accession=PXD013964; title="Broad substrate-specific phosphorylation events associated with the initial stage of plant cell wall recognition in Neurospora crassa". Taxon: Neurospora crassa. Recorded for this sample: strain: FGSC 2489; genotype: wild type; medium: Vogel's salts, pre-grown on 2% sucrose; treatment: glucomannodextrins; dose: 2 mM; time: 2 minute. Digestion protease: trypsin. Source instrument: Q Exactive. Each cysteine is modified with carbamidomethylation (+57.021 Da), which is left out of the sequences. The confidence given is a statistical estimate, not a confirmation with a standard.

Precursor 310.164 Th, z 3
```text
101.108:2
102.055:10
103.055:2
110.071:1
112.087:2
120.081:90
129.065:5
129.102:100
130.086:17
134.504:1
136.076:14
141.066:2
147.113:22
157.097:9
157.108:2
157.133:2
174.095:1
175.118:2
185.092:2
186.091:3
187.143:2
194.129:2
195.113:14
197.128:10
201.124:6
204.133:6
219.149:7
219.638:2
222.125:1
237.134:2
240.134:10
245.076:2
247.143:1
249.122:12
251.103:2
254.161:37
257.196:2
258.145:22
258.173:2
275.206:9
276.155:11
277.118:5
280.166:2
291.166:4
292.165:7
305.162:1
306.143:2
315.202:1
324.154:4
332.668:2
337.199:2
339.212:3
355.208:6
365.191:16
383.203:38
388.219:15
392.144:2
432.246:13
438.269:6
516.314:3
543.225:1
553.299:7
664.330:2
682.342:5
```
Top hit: VFEDYKK (good)
Elemental formula: C44H65N9O13; Calculated monoisotopic mass: 927.4702 Da; Backbone bonds with an ion: 5 of 6; Protein: Pyruvate carboxylase (suc, Q7SHV6); Species: Neurospora crassa; Neutral mass: 927.470 Da
Fragment ions: Imm-K (101.108); Imm-E (102.055); Imm-F (120.081); y1-H2O (129.102); y1-NH3 (130.086); Imm-Y (136.076); y1 (147.113); a2 (219.149); y3++ (219.638); b2 (247.143); y2-H2O (257.196); y2 (275.206); y5-H2O++ (332.668); internal FED (392.144); y3 (438.269); y4 (553.299); y5-H2O (664.330); y5 (682.342)